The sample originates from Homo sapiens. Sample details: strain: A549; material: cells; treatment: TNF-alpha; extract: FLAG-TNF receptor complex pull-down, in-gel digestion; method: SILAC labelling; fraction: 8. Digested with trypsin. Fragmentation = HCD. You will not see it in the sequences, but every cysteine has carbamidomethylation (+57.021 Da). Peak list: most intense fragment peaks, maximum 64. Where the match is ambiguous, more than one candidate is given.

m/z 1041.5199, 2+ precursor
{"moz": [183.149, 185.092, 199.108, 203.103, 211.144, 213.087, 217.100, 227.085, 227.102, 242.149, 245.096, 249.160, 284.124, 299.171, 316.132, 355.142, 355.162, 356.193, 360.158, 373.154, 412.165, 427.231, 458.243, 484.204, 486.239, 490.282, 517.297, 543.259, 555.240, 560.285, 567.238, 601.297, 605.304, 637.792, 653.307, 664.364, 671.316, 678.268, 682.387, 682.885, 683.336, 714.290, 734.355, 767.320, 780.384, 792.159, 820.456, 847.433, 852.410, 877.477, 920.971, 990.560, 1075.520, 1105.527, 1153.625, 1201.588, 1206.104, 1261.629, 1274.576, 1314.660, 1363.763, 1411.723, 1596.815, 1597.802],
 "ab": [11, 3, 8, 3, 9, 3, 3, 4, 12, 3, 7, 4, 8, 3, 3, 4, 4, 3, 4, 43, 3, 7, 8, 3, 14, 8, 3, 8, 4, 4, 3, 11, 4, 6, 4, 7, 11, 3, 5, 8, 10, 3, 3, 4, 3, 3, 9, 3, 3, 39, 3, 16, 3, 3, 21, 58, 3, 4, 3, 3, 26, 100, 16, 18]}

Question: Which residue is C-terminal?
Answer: Arginine [R].

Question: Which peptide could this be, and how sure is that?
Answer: (+42.01)-AMAGLGQPLPQEELDAMIR
Conf.: 99%
Could also be: none

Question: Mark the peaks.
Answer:
  490.28 y4
  605.30 y5
  847.43 y7
  1201.59 y10
  601.30 y10^2
  1314.66 y11
  1411.72 y12
  1596.82 y14
  245.10 b2
  316.13 b3
  373.15 b4
  486.24 b5
  543.26 b6
  671.32 b7
  227.09 b2-H2O
  355.14 b4-H2O
  653.31 b7-H2O
  217.10 a2
  458.24 a5
  183.15 PL-CO internal
  211.14 PL internal
  242.15 AGL internal
  299.17 LGQ internal
  355.16 PQE internal
  356.19 GLGQ internal
  484.20 PQEE internal